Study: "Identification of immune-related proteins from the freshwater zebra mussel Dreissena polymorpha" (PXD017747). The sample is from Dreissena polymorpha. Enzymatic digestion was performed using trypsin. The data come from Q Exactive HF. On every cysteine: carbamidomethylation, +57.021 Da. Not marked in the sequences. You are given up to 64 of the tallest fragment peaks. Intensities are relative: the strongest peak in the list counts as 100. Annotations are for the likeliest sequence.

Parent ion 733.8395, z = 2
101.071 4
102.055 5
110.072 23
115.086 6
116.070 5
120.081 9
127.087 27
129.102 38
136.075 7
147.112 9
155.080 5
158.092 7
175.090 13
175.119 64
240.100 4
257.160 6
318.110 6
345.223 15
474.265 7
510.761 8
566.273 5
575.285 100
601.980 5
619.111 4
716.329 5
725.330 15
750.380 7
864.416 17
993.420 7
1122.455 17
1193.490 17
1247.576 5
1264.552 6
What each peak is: {"175.119": "y1 +R", "345.223": "y3 +AV", "474.265": "y4 +E", "750.380": "y6 +FE", "864.416": "y7 +N", "510.761": "y8++ +R", "575.285": "y9++ +E", "318.110": "b3 +AMD", "993.420": "b8", "1122.455": "b9 +E", "1193.490": "b10 +A", "158.092": "y1-NH3", "257.160": "y2-NH3", "566.273": "y9-H2O++", "1247.576": "y10-NH3", "175.090": "a2", "725.330": "precursor-NH3++", "102.055": "imm. E", "120.081": "imm. F"}
Sequences that fit:
1) AMDERNFEEAVR 99%
Modified residues: none
Theoretical neutral mass: 1465.6620 Da
Precursor mass error: +1.7 ppm
Cleavages seen: 8 of 11
Protein: ATP-dependent 6-phosphofructokinase (DPMN_022614, A0A9D4NMT4)
Organism: Dreissena polymorpha
Residues the ladder does not order: A1-D3, F7-E8